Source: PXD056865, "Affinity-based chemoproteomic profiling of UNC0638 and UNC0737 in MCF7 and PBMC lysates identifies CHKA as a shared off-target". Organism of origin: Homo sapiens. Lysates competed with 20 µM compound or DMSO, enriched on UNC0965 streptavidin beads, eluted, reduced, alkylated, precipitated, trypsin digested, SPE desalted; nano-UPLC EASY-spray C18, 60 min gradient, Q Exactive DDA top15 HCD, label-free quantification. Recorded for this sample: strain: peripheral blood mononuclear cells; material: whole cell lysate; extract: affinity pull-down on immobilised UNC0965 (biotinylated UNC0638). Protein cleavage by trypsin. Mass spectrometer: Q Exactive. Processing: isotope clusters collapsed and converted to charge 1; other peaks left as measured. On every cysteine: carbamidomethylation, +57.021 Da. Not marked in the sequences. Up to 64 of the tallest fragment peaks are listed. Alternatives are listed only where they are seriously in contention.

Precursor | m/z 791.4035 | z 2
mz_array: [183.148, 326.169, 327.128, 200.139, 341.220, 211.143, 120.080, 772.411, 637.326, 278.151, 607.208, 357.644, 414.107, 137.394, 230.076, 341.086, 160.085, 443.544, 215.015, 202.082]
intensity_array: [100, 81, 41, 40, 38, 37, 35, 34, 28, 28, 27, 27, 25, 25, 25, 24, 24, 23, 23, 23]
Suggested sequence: NDPLDAAIFYLAMK
Reliability: 90%
PTMs: none | Chemical formula: C73H112N16O21S | Calculated monoisotopic mass: 1580.7909 Da | Error: +1.0 ppm | Intensity explained: 38% | Bond coverage: 4 of 13 | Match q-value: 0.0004 | Species: Homo sapiens | Measured neutral mass: 1580.792 Da
Fragment annotation: F immonium = 120.080, a_2+ = 202.082, b_2+ = 230.076, y_2+ = 278.151, int DPL = 326.169, b_3+ = 327.128, y_6+ = 772.411